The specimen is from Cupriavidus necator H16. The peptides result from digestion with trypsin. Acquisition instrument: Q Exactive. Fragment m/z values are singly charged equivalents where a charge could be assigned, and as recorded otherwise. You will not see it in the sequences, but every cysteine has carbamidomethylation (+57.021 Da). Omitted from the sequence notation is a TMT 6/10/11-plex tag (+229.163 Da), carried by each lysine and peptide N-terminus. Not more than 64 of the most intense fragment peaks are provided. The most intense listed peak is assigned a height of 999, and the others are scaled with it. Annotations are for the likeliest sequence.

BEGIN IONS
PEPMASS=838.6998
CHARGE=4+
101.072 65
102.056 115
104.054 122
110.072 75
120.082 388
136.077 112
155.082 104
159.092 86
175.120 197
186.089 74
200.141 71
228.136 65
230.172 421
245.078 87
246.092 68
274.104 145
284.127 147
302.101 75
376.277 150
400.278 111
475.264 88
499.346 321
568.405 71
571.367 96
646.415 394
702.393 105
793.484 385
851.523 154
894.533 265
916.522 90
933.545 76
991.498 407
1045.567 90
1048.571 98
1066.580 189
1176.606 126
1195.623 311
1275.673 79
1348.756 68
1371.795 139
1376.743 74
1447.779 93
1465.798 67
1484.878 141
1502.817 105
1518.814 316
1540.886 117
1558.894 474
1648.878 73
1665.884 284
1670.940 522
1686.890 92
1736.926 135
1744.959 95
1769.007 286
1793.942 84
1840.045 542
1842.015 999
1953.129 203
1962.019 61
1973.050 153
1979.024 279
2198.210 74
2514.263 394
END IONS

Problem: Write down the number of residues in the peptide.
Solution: Number of residues: 27.

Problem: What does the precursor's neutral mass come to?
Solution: It comes to 3350.770 Da, via (m/z − 1.00728) × 4.

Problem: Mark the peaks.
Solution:
* 175.120 = y1+ +R
* 991.498 = y9+
* 1348.756 = y10+ +K
* 1558.894 = y12+ +PL
* 1744.959 = y14+ +GE
* 1842.015 = y15+ +P
* 1973.050 = y16+ +M
* 400.278 = b2+ +VA
* 499.346 = b3+ +V
* 646.415 = b4+ +F
* 793.484 = b5+ +F
* 894.533 = b6+ +T
* 1066.580 = b8+ +GD
* 1195.623 = b9+ +E
* 1540.886 = y12-H2O+
* 933.545 = b7-H2O+
* 1048.571 = b8-H2O+
* 155.082 = int PG
* 245.078 = int DE
* 274.104 = int TGD
* 284.127 = int PGE
* 302.101 = int GDE
* 568.405 = int PLK
* 851.523 = int PGEPLK
* 102.056 = imm E
* 104.054 = imm M
* 120.082 = imm F
* 136.077 = imm Y
* 230.172 = cleaved tag

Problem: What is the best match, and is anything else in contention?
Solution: VAVFFTGDELAMPGEPLKPGAIYNSNR
Certainty: 99%
Close rivals: nothing close

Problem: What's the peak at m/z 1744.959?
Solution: The ion observed at m/z 1744.959 is y14+. It represents the last 14 residues (GEPLKPGAIYNSNR), charge 1+.

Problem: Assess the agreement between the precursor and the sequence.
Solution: -1.1 ppm, based on a calculated m/z of 838.7007.

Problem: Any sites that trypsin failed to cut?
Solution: Missed cleavages: none.

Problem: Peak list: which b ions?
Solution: b2, b3, b4, b5, b6, b8 and b9.